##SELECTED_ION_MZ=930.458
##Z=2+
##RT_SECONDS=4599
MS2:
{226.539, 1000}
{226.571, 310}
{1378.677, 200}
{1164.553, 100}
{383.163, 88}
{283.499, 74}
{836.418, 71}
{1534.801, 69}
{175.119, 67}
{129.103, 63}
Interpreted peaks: [(1378.68, "y11"), (1164.55, "y9"), (383.16, "b4"), (836.42, "y6"), (175.12, "y1")]
What it could be: {"NPNGVTLNDVC[Carbamidomethyl]TTLWR": "90%"}
Elemental formula: C79H126N24O26S
Calculated mass: 1858.8996 Da
Explained intensity: 26%
From protein: DUF6699 domain-containing protein (FOMPIDRAFT_1024686, S8E4U0)
Neutral mass: 1858.901 Da
Stretches of unproven order: N1-G4, T6-L7, N8-V10, C11-W15

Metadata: The sample was prepared from Fomitopsis pinicola. Protein digestion was performed with trypsin. The mass spectrometer was Orbitrap Exploris 480.